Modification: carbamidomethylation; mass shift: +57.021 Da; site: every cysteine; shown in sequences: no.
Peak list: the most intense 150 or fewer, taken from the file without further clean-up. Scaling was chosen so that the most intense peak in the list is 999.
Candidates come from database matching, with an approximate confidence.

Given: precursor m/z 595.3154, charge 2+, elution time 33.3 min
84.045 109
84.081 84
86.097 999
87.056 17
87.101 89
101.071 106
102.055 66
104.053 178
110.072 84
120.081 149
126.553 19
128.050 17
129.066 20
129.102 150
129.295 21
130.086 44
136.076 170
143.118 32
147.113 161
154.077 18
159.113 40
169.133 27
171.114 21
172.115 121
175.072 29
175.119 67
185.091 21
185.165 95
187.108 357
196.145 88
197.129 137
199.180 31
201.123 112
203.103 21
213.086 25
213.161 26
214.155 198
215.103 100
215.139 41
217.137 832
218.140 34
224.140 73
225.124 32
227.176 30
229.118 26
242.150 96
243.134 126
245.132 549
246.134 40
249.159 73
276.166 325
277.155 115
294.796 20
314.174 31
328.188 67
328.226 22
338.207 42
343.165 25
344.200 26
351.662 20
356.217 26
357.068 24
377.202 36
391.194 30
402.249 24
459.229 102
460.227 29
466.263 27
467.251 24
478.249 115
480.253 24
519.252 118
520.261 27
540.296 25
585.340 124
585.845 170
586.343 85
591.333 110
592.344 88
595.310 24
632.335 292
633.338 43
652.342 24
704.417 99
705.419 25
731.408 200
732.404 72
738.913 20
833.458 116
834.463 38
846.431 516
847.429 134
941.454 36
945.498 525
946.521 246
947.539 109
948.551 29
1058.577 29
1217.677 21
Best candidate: MLVDVLQDTR, probability 99%
Molecular formula: C50H88N14O17S | Precursor mass error: -0.8 ppm | Intensity explained: 60% | Protein: Deoxyhypusine hydroxylase (DOHH, Q9BU89) | Species: Homo sapiens
Annotated peaks:
84.045	imm. Q-17
86.097	imm. L/I
87.101	imm. L/I isotope
101.071	imm. Q
104.053	imm. M
175.119	y1
185.165	internal LV-28
187.108	internal VD-28
213.161	internal LV
214.155	internal LQ-28
215.103	internal VD
217.137	a2
218.140	a2 isotope
242.150	internal LQ
245.132	b2
246.134	b2 isotope
276.166	y2
314.174	internal VDV
328.188	internal LVD
344.200	b3
391.194	y3
459.229	b4
519.252	y4
632.335	y5
633.338	y5 isotope
731.408	y6
846.431	y7
847.429	y7 isotope
945.498	y8
1058.577	y9

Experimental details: The origin of the sample is Homo sapiens. Conditions of this sample: run type: fraction series; strain: Hep3B; material: cells; health: hepatocellular carcinoma; method: Q Exactive, data-dependent LC-MS/MS; fraction: fraction 7. Peptide fragmentation: HCD.